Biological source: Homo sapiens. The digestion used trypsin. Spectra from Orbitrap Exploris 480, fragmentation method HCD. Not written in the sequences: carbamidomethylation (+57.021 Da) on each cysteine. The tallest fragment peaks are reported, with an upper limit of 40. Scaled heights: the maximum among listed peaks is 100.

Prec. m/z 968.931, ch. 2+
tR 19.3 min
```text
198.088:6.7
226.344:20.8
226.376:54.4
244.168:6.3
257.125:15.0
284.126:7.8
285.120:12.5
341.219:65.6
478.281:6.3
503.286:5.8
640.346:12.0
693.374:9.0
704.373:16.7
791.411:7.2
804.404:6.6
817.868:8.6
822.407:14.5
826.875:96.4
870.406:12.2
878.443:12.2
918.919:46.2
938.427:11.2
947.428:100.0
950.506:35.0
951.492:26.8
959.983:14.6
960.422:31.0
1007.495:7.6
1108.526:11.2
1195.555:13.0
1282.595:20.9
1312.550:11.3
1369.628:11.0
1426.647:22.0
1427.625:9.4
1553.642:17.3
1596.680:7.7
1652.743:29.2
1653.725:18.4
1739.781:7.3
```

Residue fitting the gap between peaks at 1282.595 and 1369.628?
Here the gap is 87.033, a match for serine (S) with its residue mass of 87.032.

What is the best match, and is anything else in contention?
1. (+43.01)-GPSPEGSSSTESSPEHPPK (85%)

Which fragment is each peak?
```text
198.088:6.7 b2
226.344:20.8 none
226.376:54.4 none
244.168:6.3 y2
257.125:15.0 a3
284.126:7.8 internal PEG
285.120:12.5 b3
341.219:65.6 y3
478.281:6.3 y4
503.286:5.8 none
640.346:12.0 none
693.374:9.0 none
704.373:16.7 y6
791.411:7.2 y7
804.404:6.6 none
817.868:8.6 y16-18(2+)
822.407:14.5 none
826.875:96.4 y16(2+)
870.406:12.2 none
878.443:12.2 y8
918.919:46.2 y18(2+)
938.427:11.2 none
947.428:100.0 none
950.506:35.0 none
951.492:26.8 none
959.983:14.6 none
960.422:31.0 parent-17(2+)
1007.495:7.6 y9
1108.526:11.2 y10
1195.555:13.0 y11
1282.595:20.9 y12
1312.550:11.3 none
1369.628:11.0 y13
1426.647:22.0 y14
1427.625:9.4 none
1553.642:17.3 none
1596.680:7.7 none
1652.743:29.2 y16
1653.725:18.4 none
1739.781:7.3 y17
```